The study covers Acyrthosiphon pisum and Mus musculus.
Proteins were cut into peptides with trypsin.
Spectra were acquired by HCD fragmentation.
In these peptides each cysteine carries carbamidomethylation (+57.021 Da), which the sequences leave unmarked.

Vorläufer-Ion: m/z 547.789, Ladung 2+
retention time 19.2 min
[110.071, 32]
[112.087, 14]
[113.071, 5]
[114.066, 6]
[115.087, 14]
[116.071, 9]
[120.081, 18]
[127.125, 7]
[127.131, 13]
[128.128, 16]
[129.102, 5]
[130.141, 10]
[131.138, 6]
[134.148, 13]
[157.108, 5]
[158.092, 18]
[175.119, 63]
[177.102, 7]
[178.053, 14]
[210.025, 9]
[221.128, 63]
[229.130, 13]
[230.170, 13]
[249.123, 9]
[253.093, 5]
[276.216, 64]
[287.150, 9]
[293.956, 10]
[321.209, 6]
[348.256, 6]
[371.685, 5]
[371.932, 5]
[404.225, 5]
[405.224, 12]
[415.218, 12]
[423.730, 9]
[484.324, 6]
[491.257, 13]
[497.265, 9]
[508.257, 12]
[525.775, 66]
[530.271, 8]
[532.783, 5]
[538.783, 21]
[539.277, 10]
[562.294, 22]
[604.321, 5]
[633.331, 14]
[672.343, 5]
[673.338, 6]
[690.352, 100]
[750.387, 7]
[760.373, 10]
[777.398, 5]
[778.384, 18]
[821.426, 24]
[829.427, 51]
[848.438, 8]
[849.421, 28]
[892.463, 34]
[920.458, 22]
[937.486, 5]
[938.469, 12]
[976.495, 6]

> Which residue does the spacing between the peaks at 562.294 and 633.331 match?
Observed difference: 71.037. Matching residue: alanine (A). Residue mass: 71.037.

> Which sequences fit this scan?
TFRGAASSAAR, probability 99%

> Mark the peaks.
690.352 -> y8 | 221.128 -> a2 | 175.119 -> y1 | 829.427 -> y9-NH3 | 892.463 -> a10 | 849.421 -> b9 | 821.426 -> a9 | 562.294 -> y6 | 920.458 -> b10 | 538.783 -> prec-H2O++ | 778.384 -> b8 | 120.081 -> F immonium | 158.092 -> y1-NH3 | 112.087 -> R-NH3 immonium | 633.331 -> y7 | 229.130 -> y2-NH3 | 491.257 -> y5 | 405.224 -> b3 | 415.218 -> y9-NH3++ | 539.277 -> prec-NH3++ | 760.373 -> b8-H2O | 423.730 -> y9++ | 249.123 -> b2 | 497.265 -> y10++ | 750.387 -> a8 | 673.338 -> b7-H2O | 976.495 -> y10-NH3 | 404.225 -> y4 | 604.321 -> b6 | 672.343 -> y8-H2O | 157.108 -> y1-H2O

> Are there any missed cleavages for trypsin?
It contains 1, located after R3.